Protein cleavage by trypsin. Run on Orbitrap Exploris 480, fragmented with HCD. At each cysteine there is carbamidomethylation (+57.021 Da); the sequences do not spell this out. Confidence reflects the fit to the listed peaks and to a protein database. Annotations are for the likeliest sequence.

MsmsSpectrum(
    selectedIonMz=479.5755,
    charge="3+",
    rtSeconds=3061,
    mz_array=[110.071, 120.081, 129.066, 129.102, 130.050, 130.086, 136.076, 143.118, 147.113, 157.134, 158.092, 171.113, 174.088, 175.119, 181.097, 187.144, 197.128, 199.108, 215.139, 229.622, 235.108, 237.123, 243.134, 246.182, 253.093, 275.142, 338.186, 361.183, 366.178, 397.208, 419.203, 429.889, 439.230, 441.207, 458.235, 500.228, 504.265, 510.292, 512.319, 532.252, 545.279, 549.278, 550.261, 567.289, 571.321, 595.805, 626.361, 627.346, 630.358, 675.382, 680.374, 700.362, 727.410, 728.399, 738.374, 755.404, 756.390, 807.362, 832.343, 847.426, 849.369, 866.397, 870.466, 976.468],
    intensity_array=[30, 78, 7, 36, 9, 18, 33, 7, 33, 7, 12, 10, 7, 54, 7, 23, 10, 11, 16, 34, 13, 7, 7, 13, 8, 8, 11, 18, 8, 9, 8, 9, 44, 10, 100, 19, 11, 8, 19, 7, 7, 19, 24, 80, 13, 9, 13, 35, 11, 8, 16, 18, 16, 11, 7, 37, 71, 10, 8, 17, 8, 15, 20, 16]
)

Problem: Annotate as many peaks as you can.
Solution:
m/z 458.235: y_4
m/z 175.119: y_1
m/z 229.622: y_4 2+
m/z 110.071: imm. H
m/z 870.466: y_8
m/z 361.183: y_3
m/z 700.362: y_6
m/z 866.397: b_8
m/z 571.321: y_5
m/z 158.092: y_1-NH3
m/z 504.265: y_9 2+
m/z 441.207: y_4-NH3
m/z 397.208: int LPAD
m/z 849.369: b_8-NH3
m/z 366.178: int IDH
m/z 174.088: a_2
m/z 181.097: y_3 2+

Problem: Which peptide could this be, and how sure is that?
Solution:
1. NSIDHGIELPADR | firm, 99%

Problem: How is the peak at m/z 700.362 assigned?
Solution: m/z 700.362 = y_6; the last 6 residues (ELPADR), charge 1+.

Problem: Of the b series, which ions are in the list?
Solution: b8.

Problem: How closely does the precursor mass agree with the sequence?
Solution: The computed m/z is 479.5758; the error is therefore -0.6 ppm.